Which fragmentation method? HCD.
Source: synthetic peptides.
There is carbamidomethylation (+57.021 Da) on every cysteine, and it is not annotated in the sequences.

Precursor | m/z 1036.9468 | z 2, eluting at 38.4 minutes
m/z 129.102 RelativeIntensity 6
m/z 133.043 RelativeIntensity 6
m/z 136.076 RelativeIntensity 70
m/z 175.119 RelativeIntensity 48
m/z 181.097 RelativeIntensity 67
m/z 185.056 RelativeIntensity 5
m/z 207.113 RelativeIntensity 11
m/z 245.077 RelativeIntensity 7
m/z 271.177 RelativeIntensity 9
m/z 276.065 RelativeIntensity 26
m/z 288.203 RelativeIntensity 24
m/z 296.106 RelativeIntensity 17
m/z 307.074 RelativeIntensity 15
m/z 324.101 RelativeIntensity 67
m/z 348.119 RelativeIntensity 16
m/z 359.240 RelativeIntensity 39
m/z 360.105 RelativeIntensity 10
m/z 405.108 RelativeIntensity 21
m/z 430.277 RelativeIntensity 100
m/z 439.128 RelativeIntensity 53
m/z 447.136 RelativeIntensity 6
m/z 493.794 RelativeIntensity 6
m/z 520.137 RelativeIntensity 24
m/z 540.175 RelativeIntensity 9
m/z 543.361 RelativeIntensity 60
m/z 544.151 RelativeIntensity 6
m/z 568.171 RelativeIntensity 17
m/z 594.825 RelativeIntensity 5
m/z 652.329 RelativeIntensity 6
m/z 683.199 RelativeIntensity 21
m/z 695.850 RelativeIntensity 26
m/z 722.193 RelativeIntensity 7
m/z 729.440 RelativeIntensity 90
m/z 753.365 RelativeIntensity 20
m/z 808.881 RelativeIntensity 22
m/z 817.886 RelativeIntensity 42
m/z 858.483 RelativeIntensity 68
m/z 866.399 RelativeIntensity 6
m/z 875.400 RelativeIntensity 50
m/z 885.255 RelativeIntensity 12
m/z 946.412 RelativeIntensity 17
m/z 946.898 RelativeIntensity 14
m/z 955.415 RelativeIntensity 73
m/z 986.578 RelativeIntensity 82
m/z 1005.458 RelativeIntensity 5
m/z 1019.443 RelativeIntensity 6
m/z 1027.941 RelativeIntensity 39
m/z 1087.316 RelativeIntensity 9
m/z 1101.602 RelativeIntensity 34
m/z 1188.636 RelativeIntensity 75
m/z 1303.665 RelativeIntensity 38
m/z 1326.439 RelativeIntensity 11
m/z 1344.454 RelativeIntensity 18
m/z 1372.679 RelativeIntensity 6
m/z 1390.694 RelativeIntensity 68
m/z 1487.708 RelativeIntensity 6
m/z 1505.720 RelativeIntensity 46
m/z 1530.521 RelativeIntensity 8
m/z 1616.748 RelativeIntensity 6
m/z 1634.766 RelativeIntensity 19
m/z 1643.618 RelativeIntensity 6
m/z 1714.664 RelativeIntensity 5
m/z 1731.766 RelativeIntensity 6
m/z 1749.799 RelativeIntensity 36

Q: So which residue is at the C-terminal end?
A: Arginine, symbol R.

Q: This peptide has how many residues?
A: It has 17 residues.

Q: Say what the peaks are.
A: 133.043 imm(C(cam)); 136.076 imm(Y); 175.119 y1+; 245.077 internal DE; 271.177 y2-NH3+; 276.065 internal CD; 288.203 y2+; 296.106 a2+; 324.101 b2+; 359.240 y3+; 360.105 internal DED; 405.108 internal CDE; 430.277 y4+; 439.128 b3+; 447.136 internal DEDS; 493.794 y8++; 520.137 internal CDED; 540.175 a4+; 543.361 y5+; 568.171 b4+; 594.825 y10++; 652.329 y11++; 683.199 b5+; 695.850 y12++; 729.440 y6+; 753.365 y13++; 808.881 y14-H2O++; 817.886 y14++; 858.483 y7+; 866.399 y15-H2O++; 875.400 y15++; 885.255 b7+; 946.412 y16-H2O++; 946.898 y16-NH3++; 955.415 y16++; 986.578 y8+; 1027.941 precursor-H2O++; 1087.316 b9+; 1101.602 y9+; 1188.636 y10+; 1303.665 y11+; 1326.439 b11-H2O+; 1344.454 b11+; 1372.679 y12-H2O+; 1390.694 y12+; 1487.708 y13-H2O+; 1505.720 y13+; 1530.521 b12+; 1616.748 y14-H2O+; 1634.766 y14+; 1643.618 b13+; 1714.664 b14+; 1749.799 y15+

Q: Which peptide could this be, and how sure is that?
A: {"YCDEDSDSDKEWIAALR": "very high, 99%"}

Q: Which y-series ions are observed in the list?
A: y1, y2, y3, y4, y5, y6, y7, y8, y9, y10, y11, y12, y13, y14, y15 and y16.

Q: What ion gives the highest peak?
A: The ion observed at m/z 430.277 is y4+. It represents the last 4 residues (AALR), charge 1+.

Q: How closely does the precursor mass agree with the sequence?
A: That is an error of -0.1 ppm, since the calculated m/z is 1036.9469.